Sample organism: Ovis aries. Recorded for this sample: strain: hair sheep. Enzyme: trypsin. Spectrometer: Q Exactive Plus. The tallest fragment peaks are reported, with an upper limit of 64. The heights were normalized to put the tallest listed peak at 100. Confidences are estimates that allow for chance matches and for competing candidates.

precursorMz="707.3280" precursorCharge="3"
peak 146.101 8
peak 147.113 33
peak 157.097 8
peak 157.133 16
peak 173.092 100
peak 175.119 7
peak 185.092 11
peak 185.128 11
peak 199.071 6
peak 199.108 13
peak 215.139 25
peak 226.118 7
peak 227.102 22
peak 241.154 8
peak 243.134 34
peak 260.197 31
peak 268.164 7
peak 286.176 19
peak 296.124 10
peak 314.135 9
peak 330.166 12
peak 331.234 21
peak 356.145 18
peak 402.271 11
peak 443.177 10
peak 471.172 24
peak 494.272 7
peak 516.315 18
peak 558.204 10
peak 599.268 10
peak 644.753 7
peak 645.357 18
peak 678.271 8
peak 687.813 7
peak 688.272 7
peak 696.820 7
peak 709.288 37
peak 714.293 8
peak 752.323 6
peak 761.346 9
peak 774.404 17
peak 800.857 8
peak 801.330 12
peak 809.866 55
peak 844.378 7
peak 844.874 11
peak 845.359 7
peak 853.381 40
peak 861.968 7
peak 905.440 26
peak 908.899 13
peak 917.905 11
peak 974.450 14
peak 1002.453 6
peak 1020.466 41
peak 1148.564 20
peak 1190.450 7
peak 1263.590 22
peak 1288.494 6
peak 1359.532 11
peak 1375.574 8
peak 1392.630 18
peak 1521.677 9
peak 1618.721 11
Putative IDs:
1. TALESPEEDKDMEENAALK (99%)
Formula: C87H142N22O37S | Error: -0.2 ppm | Matched intensity: 83% | Measured neutral mass: 2118.962 Da
What each peak is: 147.11 y1; 157.10 int SP-CO; 157.13 int AL-CO; 173.09 b2; 185.09 int SP; 185.13 int AL; 199.11 int PE-CO; 215.14 int LE-CO; 227.10 int PE; 243.13 int LE; 260.20 y2; 268.16 b3-H2O; 286.18 b3; 296.12 int ESP-H2O; 314.14 int ESP; 330.17 int LES; 331.23 y3; 356.15 int PEE; 402.27 y4; 443.18 int ESPE; 471.17 int PEED; 516.32 y5; 599.27 b11-H2O^2; 645.36 y6; 687.81 y12-H2O^2; 696.82 y12^2; 714.29 int PEEDKD; 761.35 y13^2; 774.40 y7; 800.86 y14-H2O^2; 809.87 y14^2; 844.38 y15-H2O^2; 844.87 y15-NH3^2; 853.38 y15^2; 905.44 y8; 908.90 y16-H2O^2; 917.91 y16^2; 974.45 y17^2; 1002.45 y9-H2O; 1020.47 y9; 1148.56 y10; 1263.59 y11; 1392.63 y12; 1521.68 y13; 1618.72 y14